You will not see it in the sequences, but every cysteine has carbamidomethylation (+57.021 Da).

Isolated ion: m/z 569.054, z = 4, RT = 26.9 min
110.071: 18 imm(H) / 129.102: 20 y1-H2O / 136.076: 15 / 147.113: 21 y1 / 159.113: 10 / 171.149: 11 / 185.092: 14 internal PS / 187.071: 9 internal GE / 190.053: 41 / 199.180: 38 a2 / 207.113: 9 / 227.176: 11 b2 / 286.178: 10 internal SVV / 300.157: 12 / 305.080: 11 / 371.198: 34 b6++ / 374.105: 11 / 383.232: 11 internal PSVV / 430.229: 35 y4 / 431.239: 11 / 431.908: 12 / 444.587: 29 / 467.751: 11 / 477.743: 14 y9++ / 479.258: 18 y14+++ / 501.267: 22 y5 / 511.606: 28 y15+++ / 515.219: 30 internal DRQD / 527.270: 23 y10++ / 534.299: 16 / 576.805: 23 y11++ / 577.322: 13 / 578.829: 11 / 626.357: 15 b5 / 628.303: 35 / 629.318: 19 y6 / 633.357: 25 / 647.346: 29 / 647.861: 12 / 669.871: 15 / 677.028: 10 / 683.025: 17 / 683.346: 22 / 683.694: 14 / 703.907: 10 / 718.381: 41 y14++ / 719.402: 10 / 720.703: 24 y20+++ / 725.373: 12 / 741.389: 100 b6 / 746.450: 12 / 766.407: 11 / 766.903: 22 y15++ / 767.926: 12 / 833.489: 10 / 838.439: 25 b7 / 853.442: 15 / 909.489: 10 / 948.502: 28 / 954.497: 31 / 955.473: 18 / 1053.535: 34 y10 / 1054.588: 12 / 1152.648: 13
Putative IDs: {"ILDRQDPPSVVVTSHQAPGEK": "99%"}
Modified residues: none
Backbone bonds with an ion: 12 of 20
From protein: Zinc-alpha-2-glycoprotein (AZGP1, P25311)
Position in protein: 200-220
Organism: Homo sapiens

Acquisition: The sample material stems from Homo sapiens. Note that fragmentation was by HCD.